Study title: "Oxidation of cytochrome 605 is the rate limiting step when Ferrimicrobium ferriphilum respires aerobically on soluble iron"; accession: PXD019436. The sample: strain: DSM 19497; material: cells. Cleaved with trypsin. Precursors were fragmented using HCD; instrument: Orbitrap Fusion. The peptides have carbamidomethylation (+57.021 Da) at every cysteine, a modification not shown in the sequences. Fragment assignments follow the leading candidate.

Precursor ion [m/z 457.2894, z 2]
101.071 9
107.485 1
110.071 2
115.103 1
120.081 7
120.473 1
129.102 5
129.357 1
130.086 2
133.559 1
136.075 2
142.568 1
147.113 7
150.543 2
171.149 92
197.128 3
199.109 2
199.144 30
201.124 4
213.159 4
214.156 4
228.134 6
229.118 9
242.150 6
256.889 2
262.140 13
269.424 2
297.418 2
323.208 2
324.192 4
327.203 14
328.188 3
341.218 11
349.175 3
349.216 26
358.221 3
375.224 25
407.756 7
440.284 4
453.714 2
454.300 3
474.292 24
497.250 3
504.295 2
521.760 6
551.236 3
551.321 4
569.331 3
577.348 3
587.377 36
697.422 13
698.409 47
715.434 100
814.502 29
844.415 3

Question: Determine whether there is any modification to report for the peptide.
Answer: No, there is none to report.

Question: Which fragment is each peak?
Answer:
* 147.113 = y1+ +K
* 262.140 = y2+ +D
* 375.224 = y3+ +L
* 474.292 = y4+ +V
* 587.377 = y5+ +I
* 715.434 = y6+ +Q
* 358.221 = y6++
* 814.502 = y7+ +V
* 407.756 = y7++
* 199.144 = b2+ +VV
* 327.203 = b3+ +Q
* 440.284 = b4+ +I
* 129.102 = y1-H2O+
* 130.086 = y1-NH3+
* 697.422 = y6-H2O+
* 698.409 = y6-NH3+
* 349.216 = y6-H2O++
* 171.149 = a2+
* 201.124 = internal-LD-CO
* 213.159 = internal-IV
* 214.156 = internal-QI-CO
* 228.134 = internal-VQ
* 229.118 = internal-LD
* 242.150 = internal-QI
* 328.188 = internal-VLD
* 341.218 = internal-VQI
* 454.300 = internal-QIVL
* 101.071 = imm. Q

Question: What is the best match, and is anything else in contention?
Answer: VVQIVLDK
Assignment confidence: very high, 99%

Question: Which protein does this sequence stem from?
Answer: RNA polymerase sigma factor SigB (sigB, A0A0D8FSN5), residues 355 to 362.